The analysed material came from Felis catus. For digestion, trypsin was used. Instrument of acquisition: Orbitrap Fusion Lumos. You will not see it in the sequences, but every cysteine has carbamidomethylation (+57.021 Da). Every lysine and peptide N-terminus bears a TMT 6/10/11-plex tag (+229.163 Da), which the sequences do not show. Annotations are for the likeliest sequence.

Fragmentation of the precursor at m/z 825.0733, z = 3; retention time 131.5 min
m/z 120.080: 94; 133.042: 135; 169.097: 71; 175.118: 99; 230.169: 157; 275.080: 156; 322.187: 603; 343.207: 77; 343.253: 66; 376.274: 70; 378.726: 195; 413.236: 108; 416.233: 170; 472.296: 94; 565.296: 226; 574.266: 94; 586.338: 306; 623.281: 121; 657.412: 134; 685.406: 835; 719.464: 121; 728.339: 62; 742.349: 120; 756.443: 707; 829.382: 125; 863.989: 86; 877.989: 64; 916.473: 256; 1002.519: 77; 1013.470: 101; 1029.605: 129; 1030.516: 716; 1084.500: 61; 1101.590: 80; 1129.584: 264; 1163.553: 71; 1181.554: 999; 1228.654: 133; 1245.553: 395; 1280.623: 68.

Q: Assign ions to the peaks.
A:
  175.12 y1
  322.19 y2
  742.35 y6
  829.38 y7
  1245.55 y11
  623.28 y11++
  343.25 b1
  472.30 b2
  586.34 b4
  685.41 b5
  756.44 b6
  916.47 b7
  1030.52 b8
  1129.58 b9
  1228.65 b10
  1013.47 y9-CH4SO
  1084.50 y10-CH4SO
  1181.55 y11-CH4SO
  1280.62 y12-CH4SO
  657.41 a5
  1002.52 a8
  1101.59 a9
  169.10 int PA
  275.08 int CN
  120.08 F immonium
  133.04 C(cam) immonium
  230.17 tag ion

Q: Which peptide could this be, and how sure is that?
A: LEGGVACNVVPATM[Oxidation]SASFDFR (0.99)

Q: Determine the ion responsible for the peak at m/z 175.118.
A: The peak at m/z 175.118 comes from y1, that is, the last residue (R), charge 1+.